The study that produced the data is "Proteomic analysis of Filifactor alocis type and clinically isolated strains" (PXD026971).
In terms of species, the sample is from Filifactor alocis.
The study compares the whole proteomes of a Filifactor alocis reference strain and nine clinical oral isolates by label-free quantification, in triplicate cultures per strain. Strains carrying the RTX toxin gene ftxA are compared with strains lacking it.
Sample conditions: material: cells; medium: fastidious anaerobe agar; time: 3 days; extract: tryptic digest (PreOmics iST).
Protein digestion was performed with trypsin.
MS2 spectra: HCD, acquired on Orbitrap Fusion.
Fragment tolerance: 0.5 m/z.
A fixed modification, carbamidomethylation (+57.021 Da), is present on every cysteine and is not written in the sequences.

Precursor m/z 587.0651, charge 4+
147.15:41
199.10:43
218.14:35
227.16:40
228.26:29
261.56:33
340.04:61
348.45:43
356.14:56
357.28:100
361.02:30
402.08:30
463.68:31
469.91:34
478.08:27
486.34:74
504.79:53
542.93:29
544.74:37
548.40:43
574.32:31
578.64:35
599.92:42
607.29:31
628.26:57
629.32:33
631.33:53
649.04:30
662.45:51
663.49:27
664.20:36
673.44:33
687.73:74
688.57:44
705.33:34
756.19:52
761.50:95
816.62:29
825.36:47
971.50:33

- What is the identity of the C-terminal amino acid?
  That is lysine (K).

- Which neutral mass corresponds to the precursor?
  The value is 2344.231 Da, the product of (m/z − 1.00728) and 4.

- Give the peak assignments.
  147.15,y1+
218.14,y2+
402.08,y4+
628.26,y6+
756.19,y7+
574.32,y10++
631.33,y11++
687.73,y12++
761.50,y13++
825.36,y14++
971.50,b8+
486.34,b8++
542.93,b9++
599.92,b10++
673.44,b11++
649.04,b16+++
816.62,y14-H2O++
478.08,b4-H2O+

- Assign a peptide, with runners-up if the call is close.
  HKTEAEQFINFMLKPEIAAK
Assignment confidence: 99%

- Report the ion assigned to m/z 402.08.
  The peak at m/z 402.08 comes from y4+, that is, the last 4 residues (IAAK), charge 1+.

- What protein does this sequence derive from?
  ABC transporter, solute-binding protein (HMPREF0389_00717, D6GPU4), residues 274 to 293.